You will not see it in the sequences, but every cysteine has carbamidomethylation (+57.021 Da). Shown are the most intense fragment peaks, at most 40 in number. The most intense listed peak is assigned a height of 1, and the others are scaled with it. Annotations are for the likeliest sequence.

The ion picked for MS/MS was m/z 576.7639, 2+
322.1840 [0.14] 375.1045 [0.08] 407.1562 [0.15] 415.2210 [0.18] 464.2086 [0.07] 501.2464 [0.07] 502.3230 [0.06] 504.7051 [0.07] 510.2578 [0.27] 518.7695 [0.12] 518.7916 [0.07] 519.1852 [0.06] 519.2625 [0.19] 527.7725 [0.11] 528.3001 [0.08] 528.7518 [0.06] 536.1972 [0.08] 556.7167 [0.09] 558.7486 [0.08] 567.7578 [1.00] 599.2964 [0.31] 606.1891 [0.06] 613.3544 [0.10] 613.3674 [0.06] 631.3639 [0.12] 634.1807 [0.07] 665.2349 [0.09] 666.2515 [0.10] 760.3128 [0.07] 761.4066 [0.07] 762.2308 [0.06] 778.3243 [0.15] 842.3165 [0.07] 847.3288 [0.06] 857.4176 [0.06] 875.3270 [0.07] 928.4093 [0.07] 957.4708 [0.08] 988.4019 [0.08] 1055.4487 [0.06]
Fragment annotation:
502.32,y4
631.36,y5 +E
464.21,y7(2+) +S(ph)E
613.35,y5-H2O
415.22,y7-H3PO4(2+)
375.10,b3-H2O
634.18,b5-NH3
762.23,b6-H2O
875.33,b7-H2O
988.40,b8-H2O
527.77,precursor-H3PO4(2+)
567.76,precursor-H2O(2+)
Proposed sequence: QPS(ph)EEEIIK (highly likely)
Modifications: phosphorylation on S3 | Molecular formula: C46H78N11O21P | Theoretical neutral mass: 1151.5111 Da | Mass error: +1.8 ppm | Backbone bonds with an ion: 3 of 8 | Protein: Astrocytic phosphoprotein PEA-15 (PEA15, Q15121) | Taxon: Homo sapiens | Precursor neutral mass: 1151.513 Da

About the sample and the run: Taxonomy: Homo sapiens. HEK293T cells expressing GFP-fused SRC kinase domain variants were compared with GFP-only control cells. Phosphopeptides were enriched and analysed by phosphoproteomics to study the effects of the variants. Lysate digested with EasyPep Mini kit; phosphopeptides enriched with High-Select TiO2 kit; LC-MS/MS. Conditions of this sample: strain: HEK293T; material: cell lysate; extract: TiO2 phosphopeptide enrichment. The protease used was trypsin.